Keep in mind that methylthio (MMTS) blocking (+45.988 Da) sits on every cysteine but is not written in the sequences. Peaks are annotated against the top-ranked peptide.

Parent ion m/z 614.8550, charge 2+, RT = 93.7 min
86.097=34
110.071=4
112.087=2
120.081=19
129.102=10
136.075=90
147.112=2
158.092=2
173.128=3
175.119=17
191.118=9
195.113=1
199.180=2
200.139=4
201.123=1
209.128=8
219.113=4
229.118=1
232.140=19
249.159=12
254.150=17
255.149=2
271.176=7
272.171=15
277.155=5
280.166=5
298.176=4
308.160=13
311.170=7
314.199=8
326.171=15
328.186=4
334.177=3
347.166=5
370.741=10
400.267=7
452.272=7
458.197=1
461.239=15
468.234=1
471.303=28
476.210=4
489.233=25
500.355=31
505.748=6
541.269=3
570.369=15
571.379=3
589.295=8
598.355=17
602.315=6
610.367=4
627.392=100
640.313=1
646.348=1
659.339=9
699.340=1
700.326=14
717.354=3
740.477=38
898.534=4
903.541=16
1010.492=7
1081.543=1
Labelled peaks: y1 +R at 175.119, y2 +P at 272.171, y3 +K at 400.267, y4 +A at 471.303, y5 +V at 570.369, y6 +G at 627.392, y6^2 at 314.199, y7 +L at 740.477, y7^2 at 370.741, y8 +Y at 903.541, y8^2 at 452.272, b3 +(pyro)-QTI at 326.171, b4 +Y at 489.233, b5 +L at 602.315, b6 +G at 659.339, y1-NH3 at 158.092, y6-NH3 at 610.367, b3-H2O at 308.160, a3 at 298.176, a4 at 461.239, int(AK) at 200.139, int(IY-CO) at 249.159, int(IY) at 277.155, int(YLG) at 334.177, Imm-L/I at 86.097, Imm-R-NH3 at 112.087, Imm-Y at 136.075
Sequences that fit: {"(pyro)-QTIYLGVAKPR": "confident, 99%"}
Chemical formula: C57H93N15O15
Calculated mass: 1227.6976 Da
Protein's organism: Saccharomyces cerevisiae
Measured neutral mass: 1227.695 Da

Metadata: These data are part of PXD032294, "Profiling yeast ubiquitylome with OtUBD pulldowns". Derived from Saccharomyces cerevisiae. Recorded for this sample: material: whole cell lysate, affinity pulldown eluate; medium: YPD; time: mid-exponential phase. Digest: trypsin. What were the spectra measured on? Q Exactive.